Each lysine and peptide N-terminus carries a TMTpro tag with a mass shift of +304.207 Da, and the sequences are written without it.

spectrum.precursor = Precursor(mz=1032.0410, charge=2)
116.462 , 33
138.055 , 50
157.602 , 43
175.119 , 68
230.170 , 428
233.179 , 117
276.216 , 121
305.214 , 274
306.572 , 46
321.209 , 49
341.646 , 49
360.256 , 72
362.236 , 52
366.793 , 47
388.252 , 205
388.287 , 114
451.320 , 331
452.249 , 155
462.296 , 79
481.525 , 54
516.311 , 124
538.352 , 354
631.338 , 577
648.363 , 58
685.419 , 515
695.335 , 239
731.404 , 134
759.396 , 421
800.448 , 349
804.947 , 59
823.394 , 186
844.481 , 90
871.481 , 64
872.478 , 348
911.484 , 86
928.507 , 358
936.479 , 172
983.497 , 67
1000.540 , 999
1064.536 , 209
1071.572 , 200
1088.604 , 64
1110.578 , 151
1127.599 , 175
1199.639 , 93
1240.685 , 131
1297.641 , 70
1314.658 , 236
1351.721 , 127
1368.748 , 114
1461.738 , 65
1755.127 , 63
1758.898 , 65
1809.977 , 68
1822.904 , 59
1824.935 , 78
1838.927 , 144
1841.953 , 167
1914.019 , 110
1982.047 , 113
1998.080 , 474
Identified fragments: 451.320 is y1+, 538.352 is y2+, 685.419 is y3+, 800.448 is y4+, 928.507 is y5+, 1127.599 is y7+, 1240.685 is y8+, 1368.748 is y9+, 452.249 is b1+, 695.335 is b3+, 823.394 is b4+, 936.479 is b5+, 1064.536 is b6+, 911.484 is y5-NH3+, 1110.578 is y7-NH3+, 1351.721 is y9-NH3+, 516.311 is b2-CH4SO+, 631.338 is b3-CH4SO+, 759.396 is b4-CH4SO+, 872.478 is b5-CH4SO+, 1000.540 is b6-CH4SO+, 1071.572 is b7-CH4SO+, 1199.639 is b8-CH4SO+, 1314.658 is b9-CH4SO+, 1461.738 is b10-CH4SO+, 305.214 is whole tag
Interpretation: M(+15.99)QDQLQAQDFSK
Conf.: very strong
Chemical formula: C76[13C]14H145N19[15N]4O29S; Error: +1.2 ppm; Matched intensity: 66%; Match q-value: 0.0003; Species: Mus musculus; Measured neutral mass: 2062.067 Da; Order not fixed by the main ion series: Q2-D3

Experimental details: Taxonomy: Mus musculus. Proteins were cut into peptides with trypsin. The instrument in this experiment was Orbitrap Fusion Lumos.